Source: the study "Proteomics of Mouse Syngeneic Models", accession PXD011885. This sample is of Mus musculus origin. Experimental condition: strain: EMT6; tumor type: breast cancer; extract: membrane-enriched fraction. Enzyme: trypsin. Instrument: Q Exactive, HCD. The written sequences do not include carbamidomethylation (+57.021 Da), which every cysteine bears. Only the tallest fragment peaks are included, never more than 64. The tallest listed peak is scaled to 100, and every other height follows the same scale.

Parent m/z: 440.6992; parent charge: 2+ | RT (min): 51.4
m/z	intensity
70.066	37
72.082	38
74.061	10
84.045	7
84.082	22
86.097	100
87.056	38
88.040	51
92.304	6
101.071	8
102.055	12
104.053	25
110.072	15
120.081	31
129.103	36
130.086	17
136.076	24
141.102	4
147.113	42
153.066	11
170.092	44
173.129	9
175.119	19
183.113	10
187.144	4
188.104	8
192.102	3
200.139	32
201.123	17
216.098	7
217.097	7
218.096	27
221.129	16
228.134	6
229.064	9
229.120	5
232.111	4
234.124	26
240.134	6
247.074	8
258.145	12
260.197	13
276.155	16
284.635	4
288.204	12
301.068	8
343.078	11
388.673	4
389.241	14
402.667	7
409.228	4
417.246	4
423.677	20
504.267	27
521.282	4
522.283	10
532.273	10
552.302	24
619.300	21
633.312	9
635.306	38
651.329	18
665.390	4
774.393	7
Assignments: 147.113 is y1; 276.155 is y2; 389.241 is y3; 504.267 is y4; 635.306 is y5; 129.103 is y1-H2O; 130.086 is y1-NH3; 258.145 is y2-H2O; 229.064 is b2-NH3; 87.056 is a1; 218.096 is a2; 84.045 is immonium E-H2O; 84.082 is immonium K-NH3; 86.097 is immonium L/I; 88.040 is immonium D; 102.055 is immonium E; 104.053 is immonium M
Leading candidate: NMMDIEK
Confidence: 99%
Modifications: none; Error: +0.9 ppm; Explained intensity: 45%; Backbone bonds with an ion: 5 of 6; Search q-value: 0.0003; Species: Mus musculus; Neutral mass: 879.384 Da